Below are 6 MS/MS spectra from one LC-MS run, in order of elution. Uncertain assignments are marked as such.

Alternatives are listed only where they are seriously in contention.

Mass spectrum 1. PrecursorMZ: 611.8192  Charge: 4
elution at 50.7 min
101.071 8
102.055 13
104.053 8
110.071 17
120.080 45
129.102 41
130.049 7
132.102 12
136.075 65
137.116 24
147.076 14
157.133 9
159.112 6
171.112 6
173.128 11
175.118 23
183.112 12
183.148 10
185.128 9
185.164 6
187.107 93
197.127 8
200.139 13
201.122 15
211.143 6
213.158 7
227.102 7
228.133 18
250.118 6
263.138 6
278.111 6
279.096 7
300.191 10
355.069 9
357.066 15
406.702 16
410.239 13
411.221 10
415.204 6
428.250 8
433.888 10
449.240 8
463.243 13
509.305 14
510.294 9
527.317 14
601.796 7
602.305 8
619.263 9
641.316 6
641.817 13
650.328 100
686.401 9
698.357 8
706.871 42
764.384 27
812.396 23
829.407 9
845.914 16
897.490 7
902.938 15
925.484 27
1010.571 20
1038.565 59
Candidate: QVSLVINYDLPTNRENYIHR
Chance of being right: 99%
PTMs: none
Intensity explained: 59%
Peak annotations:
101.071,a1
102.055,E immonium
110.071,H immonium
136.075,Y immonium
159.112,internal VS-CO
173.128,internal SL-CO
175.118,y1
183.112,internal SL-H2O
183.148,internal LP-CO
185.164,internal LV-CO
187.107,internal VS
200.139,a2
201.122,internal SL
211.143,internal LP
213.158,internal LV
228.133,b2
250.118,internal NY-CO
278.111,internal NY
279.096,internal YD
300.191,internal VSL
410.239,b4-H2O
411.221,b4-NH3
428.250,b4
433.888,y10^3
509.305,b5-H2O
510.294,b5-NH3
527.317,b5
641.817,y10-NH3^2
650.328,y10^2
698.357,y11-NH3^2
706.871,y11^2
764.384,y12^2
845.914,y13^2
902.938,y14^2

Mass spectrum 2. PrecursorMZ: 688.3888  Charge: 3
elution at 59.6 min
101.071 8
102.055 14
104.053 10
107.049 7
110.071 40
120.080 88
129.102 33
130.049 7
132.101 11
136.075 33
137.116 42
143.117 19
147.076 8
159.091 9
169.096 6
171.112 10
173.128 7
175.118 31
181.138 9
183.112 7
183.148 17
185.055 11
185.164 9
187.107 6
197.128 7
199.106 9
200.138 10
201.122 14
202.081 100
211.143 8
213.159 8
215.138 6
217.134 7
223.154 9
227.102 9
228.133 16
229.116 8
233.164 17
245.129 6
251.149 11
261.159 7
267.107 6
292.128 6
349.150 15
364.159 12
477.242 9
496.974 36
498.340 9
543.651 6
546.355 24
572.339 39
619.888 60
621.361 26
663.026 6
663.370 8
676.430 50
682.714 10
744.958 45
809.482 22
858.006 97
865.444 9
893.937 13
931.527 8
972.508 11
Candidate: SNFPEHIFPALVGRPIIR
Chance of being right: 99%
PTMs: none
Intensity explained: 68%
Peak annotations:
102.055,E immonium
110.071,H immonium
120.080,F immonium
169.096,internal PA
175.118,y1
183.148,internal PI-CO
185.055,b2-NH3
185.164,internal LV-CO
199.106,internal PE-CO
202.081,b2
211.143,internal PI
213.159,internal LV
217.134,internal FP-CO
223.154,internal HI-CO
227.102,internal PE
233.164,internal IF-CO
245.129,internal FP
251.149,internal HI
261.159,internal IF
267.107,internal EH
349.150,b3
364.159,internal PEH
477.242,internal PEHI
498.340,y4
546.355,y10^2
572.339,y15^3
619.888,y11^2
621.361,y16^3
676.430,y12^2
682.714,precursor-NH3^3
744.958,y13^2
809.482,y14^2
858.006,y15^2

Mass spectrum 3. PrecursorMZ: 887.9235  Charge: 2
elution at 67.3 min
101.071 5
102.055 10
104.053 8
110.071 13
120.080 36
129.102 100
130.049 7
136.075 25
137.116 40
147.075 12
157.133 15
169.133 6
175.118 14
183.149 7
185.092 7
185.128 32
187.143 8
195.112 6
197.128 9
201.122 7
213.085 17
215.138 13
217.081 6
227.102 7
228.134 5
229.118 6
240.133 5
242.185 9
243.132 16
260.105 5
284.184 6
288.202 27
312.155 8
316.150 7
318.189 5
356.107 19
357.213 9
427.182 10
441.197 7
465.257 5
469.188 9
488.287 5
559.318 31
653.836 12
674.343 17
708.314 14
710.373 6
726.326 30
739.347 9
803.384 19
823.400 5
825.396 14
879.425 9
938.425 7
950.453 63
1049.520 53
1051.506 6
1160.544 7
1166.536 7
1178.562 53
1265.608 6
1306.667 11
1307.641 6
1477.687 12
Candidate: (pyro)-QDELKEVFEDAAEIR
Chance of being right: 99%
PTMs: cyclisation to pyroglutamate on the N-terminus
Intensity explained: 54%
Peak annotations:
101.071,Q immonium
102.055,E immonium
120.080,F immonium
175.118,y1
201.122,internal EV-CO
215.138,internal EL-CO
229.118,internal EV
242.185,internal LK
243.132,internal EL
288.202,y2
356.107,b3
357.213,internal KEV
441.197,a4
469.188,b4
559.318,y5
653.836,y11^2
674.343,y6
708.314,b6-H2O
710.373,y12^2
726.326,b6
803.384,y7
823.400,y14-H2O^2
825.396,b7
950.453,y8
1049.520,y9
1160.544,y10-H2O
1178.562,y10
1306.667,y11

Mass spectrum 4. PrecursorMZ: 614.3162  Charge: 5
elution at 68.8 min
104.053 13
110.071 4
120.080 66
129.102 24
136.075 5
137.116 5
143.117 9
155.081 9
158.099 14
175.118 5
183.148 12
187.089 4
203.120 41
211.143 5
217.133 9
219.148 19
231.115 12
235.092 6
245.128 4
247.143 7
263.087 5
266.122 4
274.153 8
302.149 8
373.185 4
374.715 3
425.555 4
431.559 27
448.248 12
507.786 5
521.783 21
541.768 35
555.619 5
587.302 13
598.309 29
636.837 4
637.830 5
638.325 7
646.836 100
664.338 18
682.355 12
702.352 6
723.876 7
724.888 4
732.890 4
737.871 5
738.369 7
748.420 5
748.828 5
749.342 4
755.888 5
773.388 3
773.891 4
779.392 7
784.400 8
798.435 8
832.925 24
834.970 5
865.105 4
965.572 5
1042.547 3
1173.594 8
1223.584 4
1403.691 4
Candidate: MVPFPRLHFFMPGFAPLTSRGSQQYR
Chance of being right: 90%
PTMs: none
Intensity explained: 66%
Peak annotations:
104.053,M immonium
110.071,H immonium
120.080,F immonium
136.075,Y immonium
155.081,internal PG
175.118,y1
183.148,internal PL-CO
203.120,a2
211.143,internal PL
217.133,internal PF-CO
231.115,b2
245.128,internal PF
302.149,internal PGF
373.185,internal PGFA
431.559,y11^3
541.768,y9^2
555.619,y15^3
598.309,y10^2
636.837,b10^2
637.830,y11-H2O^2
638.325,y11-NH3^2
646.836,y11^2
682.355,y12^2
702.352,b11^2
748.420,internal PFPRLH
755.888,y13^2
779.392,b13^2
784.400,y14^2
798.435,internal PRLHFF
832.925,y15^2
865.105,y22^3

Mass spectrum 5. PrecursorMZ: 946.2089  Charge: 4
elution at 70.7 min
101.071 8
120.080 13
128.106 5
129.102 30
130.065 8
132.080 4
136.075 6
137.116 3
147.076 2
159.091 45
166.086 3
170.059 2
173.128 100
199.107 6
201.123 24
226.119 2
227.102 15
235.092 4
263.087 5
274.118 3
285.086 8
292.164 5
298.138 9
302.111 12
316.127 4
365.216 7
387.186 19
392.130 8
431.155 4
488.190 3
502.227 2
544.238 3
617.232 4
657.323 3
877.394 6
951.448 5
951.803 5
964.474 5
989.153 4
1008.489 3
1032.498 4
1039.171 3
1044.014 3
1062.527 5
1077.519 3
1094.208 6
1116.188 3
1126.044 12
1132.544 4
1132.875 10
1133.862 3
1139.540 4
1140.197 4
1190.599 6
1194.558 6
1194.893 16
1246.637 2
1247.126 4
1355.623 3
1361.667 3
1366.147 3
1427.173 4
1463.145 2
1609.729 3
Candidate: TVWDWELMNDIKPIWQRPSKEVEEDEYKAF
Chance of being right: 90%
PTMs: none
Intensity explained: 62%
Peak annotations:
101.071,Q immonium
120.080,F immonium
136.075,Y immonium
159.091,W immonium
166.086,y1
173.128,a2
201.123,b2
274.118,internal WD-CO
292.164,internal YK
302.111,internal WD
316.127,internal WE
365.216,y3
431.155,internal DWE
488.190,internal WDW
502.227,b4
544.238,internal DWEL
617.232,internal WDWE
657.323,y5
951.448,y23^3
964.474,b15^2
989.153,y24^3
1077.519,y17^2
1094.208,y26^3
1126.044,y18^2
1132.544,y27^3
1132.875,y27^3+i
1194.558,y28^3
1194.893,y28^3+i
1246.637,y20^2

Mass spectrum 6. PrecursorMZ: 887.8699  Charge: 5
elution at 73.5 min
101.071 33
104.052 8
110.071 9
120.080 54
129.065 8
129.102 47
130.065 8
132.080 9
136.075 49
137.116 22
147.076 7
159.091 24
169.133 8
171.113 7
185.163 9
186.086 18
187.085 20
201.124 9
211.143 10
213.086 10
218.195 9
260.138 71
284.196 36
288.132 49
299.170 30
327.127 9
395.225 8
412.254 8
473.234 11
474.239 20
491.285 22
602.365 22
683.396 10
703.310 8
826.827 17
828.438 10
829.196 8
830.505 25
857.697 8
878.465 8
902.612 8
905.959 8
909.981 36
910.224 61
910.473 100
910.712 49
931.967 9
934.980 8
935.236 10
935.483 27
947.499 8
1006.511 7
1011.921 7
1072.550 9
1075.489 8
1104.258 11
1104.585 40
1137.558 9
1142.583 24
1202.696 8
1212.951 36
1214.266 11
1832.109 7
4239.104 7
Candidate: TWQGLIVPDNPPYDKGAFRIEINFPAEYPFKPPKITFK selected as M+1
Chance of being right: 55%
Close rivals: something unlisted - 45%
Peak annotations:
101.071,Q immonium
120.080,F immonium
129.102,y1-H2O
136.075,Y immonium
159.091,W immonium
260.138,a2
284.196,internal GLI
288.132,b2
299.170,internal QGL
327.127,internal PDN
395.225,y3
412.254,internal QGLI
491.285,y4-NH3
683.396,y11^2
830.505,y7
878.465,b8-NH3
1104.258,y28^3
1104.585,y28^3+i
1212.951,y31^3

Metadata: The sample was prepared from Homo sapiens. Conditions of this sample: material: cell lysate; method: SILAC, Q Exactive; silac pair: MCF-10A vs MCF-7. Frag. method: HCD.